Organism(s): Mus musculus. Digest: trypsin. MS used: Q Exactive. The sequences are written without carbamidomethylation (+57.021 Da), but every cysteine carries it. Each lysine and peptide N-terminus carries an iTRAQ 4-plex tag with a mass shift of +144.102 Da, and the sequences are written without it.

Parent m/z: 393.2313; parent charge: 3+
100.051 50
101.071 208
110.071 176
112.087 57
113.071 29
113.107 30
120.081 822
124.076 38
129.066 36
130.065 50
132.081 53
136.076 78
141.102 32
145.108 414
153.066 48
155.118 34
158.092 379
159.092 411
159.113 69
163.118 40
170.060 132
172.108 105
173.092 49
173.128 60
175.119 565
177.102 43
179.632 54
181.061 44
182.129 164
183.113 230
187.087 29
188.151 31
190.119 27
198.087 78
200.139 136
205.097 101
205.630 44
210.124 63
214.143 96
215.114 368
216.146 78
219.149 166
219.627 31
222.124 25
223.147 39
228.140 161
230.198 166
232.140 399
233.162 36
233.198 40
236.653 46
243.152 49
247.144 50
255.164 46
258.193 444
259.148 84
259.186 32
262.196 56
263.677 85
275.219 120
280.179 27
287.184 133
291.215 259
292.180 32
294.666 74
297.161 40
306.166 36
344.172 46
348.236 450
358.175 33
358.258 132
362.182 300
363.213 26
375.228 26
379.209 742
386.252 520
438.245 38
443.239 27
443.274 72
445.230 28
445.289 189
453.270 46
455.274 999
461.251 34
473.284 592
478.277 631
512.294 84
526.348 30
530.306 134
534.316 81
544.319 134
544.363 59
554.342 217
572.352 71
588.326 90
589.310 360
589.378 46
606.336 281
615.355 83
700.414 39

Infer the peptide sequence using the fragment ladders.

In neutral form, the 3+ precursor at m/z 393.2313 has a mass of 1176.672 Da.

The y-ion series, read from the C-terminus, with a start of 19.018 (water plus a proton):
y1 175.119: +156.101 = R
y2 232.140: +57.021 = G
y3 379.209: +147.069 = F
y4 478.277: +99.068 = V
y5 606.336: +128.059 = Q
Between the last y ion and the whole peptide (MH+): 571.34 = an unread stretch

b series, reading in from the N-terminus, initial value a proton (1.007):
b1 258.193: +257.186 = L/I with the terminal +144.10
b2 386.252: +128.059 = Q
b3 473.284: +87.032 = S
b4 572.352: +99.068 = V
b5 700.414: +128.062 = Q

The matching peptide is LQSVQVFGR; 1176.674 Da is its calculated mass. Telling L from I takes more than these masses.

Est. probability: 99%
Fragment annotation:
| m/z | ion |
|---|---|
| 455.274 | b3-H2O |
| 120.081 | imm. F |
| 379.209 | y3 |
| 478.277 | y4 |
| 473.284 | b3 |
| 175.119 | y1 |
| 386.252 | b2 |
| 258.193 | b1 |
| 145.108 | intact tag |
| 232.140 | y2 |
| 158.092 | y1-NH3 |
| 215.114 | y2-NH3 |
| 589.310 | y5-NH3 |
| 362.182 | y3-NH3 |
| 606.336 | y5 |
| 554.342 | b4-H2O |
| 101.071 | imm. Q |
| 445.289 | a3 |
| 230.198 | a1 |
| 219.149 | int. VF-CO |
| 358.258 | a2 |
| 205.097 | int. FG |
| 572.352 | b4 |
| 112.087 | imm. R-NH3 |
| 247.144 | int. VF |
| 177.102 | int. FG-CO |
| 700.414 | b5 |
| 461.251 | y4-NH3 |